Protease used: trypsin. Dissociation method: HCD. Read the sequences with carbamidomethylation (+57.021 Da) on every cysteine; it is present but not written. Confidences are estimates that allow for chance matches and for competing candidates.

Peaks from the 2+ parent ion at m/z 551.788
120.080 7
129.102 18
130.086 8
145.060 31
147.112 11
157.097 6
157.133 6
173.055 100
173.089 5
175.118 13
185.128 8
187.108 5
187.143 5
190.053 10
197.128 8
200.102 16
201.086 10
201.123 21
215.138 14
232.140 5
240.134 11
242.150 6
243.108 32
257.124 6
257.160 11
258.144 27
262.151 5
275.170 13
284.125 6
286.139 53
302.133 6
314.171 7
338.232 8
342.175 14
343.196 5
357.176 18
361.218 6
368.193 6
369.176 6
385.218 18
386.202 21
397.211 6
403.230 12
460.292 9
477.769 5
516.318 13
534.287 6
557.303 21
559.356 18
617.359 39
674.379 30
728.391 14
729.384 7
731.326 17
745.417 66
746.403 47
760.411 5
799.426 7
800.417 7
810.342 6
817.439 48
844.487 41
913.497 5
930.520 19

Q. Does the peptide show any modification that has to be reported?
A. Yes, as follows: carbamylation on the N-terminus.

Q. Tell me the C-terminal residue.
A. Lysine (K).

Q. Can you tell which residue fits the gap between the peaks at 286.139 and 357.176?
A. Gap of 71.037 observed, consistent with residue mass 71.037 for alanine (A).

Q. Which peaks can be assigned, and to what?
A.
m/z 147.112: y1 +K
m/z 275.170: y2 +Q
m/z 403.230: y3 +Q
m/z 516.318: y4 +L
m/z 617.359: y5 +T
m/z 746.403: y6 +E
m/z 817.439: y7 +A
m/z 930.520: y8 +L
m/z 173.055: b1 +[+43.0058]-E
m/z 286.139: b2 +L
m/z 357.176: b3 +A
m/z 129.102: y1-H2O
m/z 130.086: y1-NH3
m/z 257.160: y2-H2O
m/z 385.218: y3-H2O
m/z 386.202: y3-NH3
m/z 728.391: y6-H2O
m/z 799.426: y7-H2O
m/z 800.417: y7-NH3
m/z 913.497: y8-NH3
m/z 145.060: a1
m/z 258.144: a2
m/z 157.133: int LA-CO
m/z 185.128: int LA
m/z 187.143: int TL-CO
m/z 197.128: int TL-H2O
m/z 201.086: int AE
m/z 215.138: int TL
m/z 242.150: int LQ
m/z 257.124: int QQ
m/z 284.125: int AET-H2O
m/z 302.133: int AET
m/z 314.171: int LAE
m/z 343.196: int TLQ

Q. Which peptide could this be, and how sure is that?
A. [+43.0058]-ELAETLQQK
Certainty: very high
Lower-ranked matches: nothing close